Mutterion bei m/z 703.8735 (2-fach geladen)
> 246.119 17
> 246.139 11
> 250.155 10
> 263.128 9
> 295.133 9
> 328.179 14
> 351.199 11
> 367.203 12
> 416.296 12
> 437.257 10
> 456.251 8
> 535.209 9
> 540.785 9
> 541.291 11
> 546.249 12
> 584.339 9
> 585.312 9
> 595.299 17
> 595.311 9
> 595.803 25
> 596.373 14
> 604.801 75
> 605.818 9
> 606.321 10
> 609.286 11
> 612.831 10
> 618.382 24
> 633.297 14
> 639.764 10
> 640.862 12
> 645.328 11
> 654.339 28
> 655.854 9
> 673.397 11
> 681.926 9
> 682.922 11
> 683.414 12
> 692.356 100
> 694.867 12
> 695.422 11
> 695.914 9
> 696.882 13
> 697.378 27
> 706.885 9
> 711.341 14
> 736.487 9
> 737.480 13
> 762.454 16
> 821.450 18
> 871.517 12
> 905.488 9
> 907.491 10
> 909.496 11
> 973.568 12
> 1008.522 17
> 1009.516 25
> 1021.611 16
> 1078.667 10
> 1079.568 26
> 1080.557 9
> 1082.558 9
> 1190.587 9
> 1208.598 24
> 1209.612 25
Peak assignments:
- 328.179: b3
- 546.249: int(PGLYD)
- 595.311: y5
- 595.803: y11-H2O(2+)
- 604.801: y11(2+)
- 645.328: y12-H2O(2+)
- 654.339: y12(2+)
- 692.356: y6
- 694.867: precursor-H2O(2+)
- 697.378: b7-H2O
- 907.491: y8
- 1008.522: y9
- 1079.568: y10
- 1190.587: y11-H2O
- 1208.598: y11
Call: VVEATSKPGLYDK
Confidence in the match: 99%
Modified residues: none
Chemical formula: C63H103N15O21
Precursor mass error: -9.1 ppm
Cleavages seen: 7 of 12
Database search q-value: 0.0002
Precursor neutral mass: 1405.732 Da

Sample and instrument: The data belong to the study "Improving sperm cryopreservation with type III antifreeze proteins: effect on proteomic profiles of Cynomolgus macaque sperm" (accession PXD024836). Sample conditions: organism: Macaca fascicularis; material: sperm. The digesting enzyme was trypsin. Spectra from timsTOF Pro.